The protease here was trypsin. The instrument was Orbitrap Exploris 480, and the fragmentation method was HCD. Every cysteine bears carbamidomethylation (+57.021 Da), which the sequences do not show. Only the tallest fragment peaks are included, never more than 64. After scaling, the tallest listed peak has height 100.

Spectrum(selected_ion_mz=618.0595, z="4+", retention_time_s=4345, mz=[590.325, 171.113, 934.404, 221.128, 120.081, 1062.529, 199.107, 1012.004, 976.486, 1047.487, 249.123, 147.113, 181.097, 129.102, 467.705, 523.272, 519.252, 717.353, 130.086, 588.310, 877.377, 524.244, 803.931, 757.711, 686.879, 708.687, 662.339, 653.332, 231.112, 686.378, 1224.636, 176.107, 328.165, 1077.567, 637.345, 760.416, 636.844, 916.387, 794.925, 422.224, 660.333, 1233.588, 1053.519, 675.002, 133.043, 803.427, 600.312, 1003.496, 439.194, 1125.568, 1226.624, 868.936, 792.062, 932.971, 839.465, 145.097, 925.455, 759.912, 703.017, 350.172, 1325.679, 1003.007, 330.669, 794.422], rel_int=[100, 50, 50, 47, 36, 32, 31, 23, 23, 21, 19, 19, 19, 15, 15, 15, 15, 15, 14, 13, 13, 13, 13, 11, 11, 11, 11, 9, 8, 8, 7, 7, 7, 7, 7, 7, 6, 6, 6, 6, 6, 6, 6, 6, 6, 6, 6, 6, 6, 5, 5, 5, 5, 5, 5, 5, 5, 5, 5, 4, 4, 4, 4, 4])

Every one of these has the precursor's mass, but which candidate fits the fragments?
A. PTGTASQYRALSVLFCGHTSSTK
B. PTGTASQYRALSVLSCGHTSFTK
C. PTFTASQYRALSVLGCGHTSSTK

C = PTFTASQYRALSVLGCGHTSSTK. Matches among the b and y ions: 10 for A, 3 for B and 23 for C.

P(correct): 0.99
Ion assignments: 120.081 Imm-F; 129.102 y1-H2O; 130.086 y1-NH3; 133.043 Imm-C(cam); 147.113 y1; 171.113 a2; 181.097 b2-H2O; 199.107 b2; 221.128 internal TF-CO; 231.112 internal TF-H2O; 249.123 internal TF; 328.165 b3-H2O; 330.669 y6 2+; 350.172 y7-H2O 2+; 422.224 y4; 439.194 y8 2+; 467.705 y9 2+; 523.272 y5; 524.244 y10 2+; 653.332 b12-H2O 2+; 660.333 y6; 662.339 b12 2+; 675.002 y19 3+; 708.687 y20 3+; 717.353 y7; 757.711 y21 3+; 868.936 y16 2+; 877.377 y8; 916.387 y9-H2O; 932.971 y17 2+; 934.404 y9; 976.486 y18 2+; 1003.007 y19-H2O 2+; 1003.496 y19-NH3 2+; 1012.004 y19 2+; 1047.487 y10; 1053.519 y20-H2O 2+; 1062.529 y20 2+; 1233.588 y12